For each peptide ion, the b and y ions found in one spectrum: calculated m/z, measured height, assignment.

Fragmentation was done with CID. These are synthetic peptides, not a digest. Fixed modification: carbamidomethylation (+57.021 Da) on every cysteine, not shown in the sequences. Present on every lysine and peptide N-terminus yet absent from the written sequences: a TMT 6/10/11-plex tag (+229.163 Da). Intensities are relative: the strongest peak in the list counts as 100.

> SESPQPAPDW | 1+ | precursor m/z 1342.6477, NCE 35
  417.177 3 "y3"
  446.245 6 "b2"
  533.277 13 "b3"
  585.267 7 "y5"
  630.330 1 "b4"
  758.388 59 "b5"
  810.378 10 "y7"
  855.441 5 "b6"
  897.410 6 "y8"
  926.478 63 "b7"
  1023.531 1 "b8"
  1138.558 100 "b9"

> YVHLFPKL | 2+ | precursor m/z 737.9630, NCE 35
  393.234 35 "b1"
  489.360 11 "y2"
  492.302 44 "b2"
  541.850 2 "y7^2"
  586.413 100 "y3"
  629.361 65 "b3"
  672.416 48 "b7^2"
  733.481 9 "y4"
  742.445 22 "b4"
  846.565 32 "y5"
  889.513 50 "b5"
  983.624 46 "y6"
  986.566 1 "b6"
  1082.692 19 "y7"

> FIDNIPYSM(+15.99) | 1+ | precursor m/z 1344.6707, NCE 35
  377.239 2 "b1"
  490.323 7 "b2"
  513.201 5 "y4"
  605.350 47 "b3"
  719.393 47 "b4"
  832.477 100 "b5"
  1092.593 3 "b7"
  1179.625 3 "b8"

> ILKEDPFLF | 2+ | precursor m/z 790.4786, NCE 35
  343.254 2 "b1"
  456.338 1 "b2"
  471.823 4 "b4^2"
  523.292 4 "y4"
  529.337 100 "b5^2"
  577.863 1 "b6^2"
  651.397 17 "b7^2"
  707.939 24 "b8^2"
  942.639 1 "b4"
  1057.666 16 "b5"
  1124.619 1 "y7"
  1237.703 2 "y8"

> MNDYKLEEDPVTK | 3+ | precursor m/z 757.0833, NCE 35
  361.211 1 "b1"
  376.276 3 "y1"
  475.254 1 "b2"
  477.323 5 "y2"
  555.805 3 "b5^2"
  590.281 21 "b3"
  612.347 5 "b6^2"
  673.445 74 "y4"
  676.868 13 "b7^2"
  741.389 6 "b8^2"
  788.472 3 "y5"
  798.903 100 "b9^2"
  840.485 17 "y10^2"
  896.963 2 "b11^2"
  897.998 1 "y11^2"
  917.514 3 "y6"
  947.487 1 "b12^2"
  1046.557 2 "y7"
  1596.798 1 "b9"

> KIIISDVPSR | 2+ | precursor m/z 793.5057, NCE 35
  359.204 5 "y3"
  458.272 90 "y4"
  564.873 16 "b6^2"
  587.428 14 "b1"
  614.407 6 "b7^2"
  660.331 2 "y6"
  662.934 2 "b8^2"
  700.512 7 "b2"
  706.450 3 "b9^2"
  773.415 5 "y7"
  813.596 7 "b3"
  886.499 4 "y8"
  926.680 6 "b4"
  999.583 7 "y9"
  1013.712 3 "b5"
  1128.739 100 "b6"
  1227.808 9 "b7"
  1411.892 2 "b9"

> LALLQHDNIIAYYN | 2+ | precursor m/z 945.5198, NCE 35
  296.124 1 "y2"
  343.254 5 "b1"
  414.291 3 "b2"
  459.187 1 "y3"
  510.806 5 "b7^2"
  527.375 5 "b3"
  530.225 2 "y4"
  567.827 20 "b8^2"
  624.369 47 "b9^2"
  625.794 2 "y10^2"
  640.460 4 "b4"
  643.309 3 "y5"
  680.911 47 "b10^2"
  682.336 2 "y11^2"
  716.430 100 "b11^2"
  738.878 1 "y12^2"
  756.393 1 "y6"
  768.518 9 "b5"
  797.961 47 "b12^2"
  870.436 8 "y7"
  879.493 15 "b13^2"
  905.577 7 "b6"
  1020.604 6 "b7"
  1122.521 1 "y9"
  1134.647 2 "b8"
  1247.731 10 "b9"
  1360.815 11 "b10"
  1431.852 5 "b11"
  1547.785 2 "y13"

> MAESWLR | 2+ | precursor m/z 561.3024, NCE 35
  175.119 27 "y1"
  288.203 5 "y2"
  361.211 38 "b1"
  432.248 41 "b2"
  474.282 10 "y3"
  648.322 58 "b4"
  690.357 15 "y5"
  761.394 57 "y6"
  834.402 100 "b5"
  947.486 71 "b6"

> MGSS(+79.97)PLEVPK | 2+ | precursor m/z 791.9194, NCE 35
  361.211 4 "b1"
  376.276 17 "y1"
  418.232 4 "b2"
  473.328 70 "y2"
  505.264 5 "b3"
  539.791 2 "y7^2"
  572.397 25 "y3"
  672.263 6 "b4"
  701.440 9 "y4"
  769.315 6 "b5"
  814.524 1 "y5"
  882.399 8 "b6"
  911.576 100 "y6"
  1011.442 22 "b7"
  1078.575 1 "y7"
  1110.510 35 "b8"
  1207.563 2 "b9"
  1222.628 2 "y9"

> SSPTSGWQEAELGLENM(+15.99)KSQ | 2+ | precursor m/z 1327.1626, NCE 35
  932.468 40 "b7"
  981.487 20 "y6"
  1060.526 40 "b8"
  1151.593 60 "y8"
  1189.569 80 "b9"
  1210.612 60 "b18^2"
  1254.128 60 "b19^2"
  1260.606 60 "b10"
  1264.677 80 "y9"
  1389.648 80 "b11"
  1393.719 20 "y10"
  1464.757 60 "y11"
  1502.732 100 "b12"
  1559.754 20 "b13"
  1593.799 20 "y12"
  1672.838 40 "b14"
  1721.858 20 "y13"
  1801.881 60 "b15"
  1964.958 20 "y15"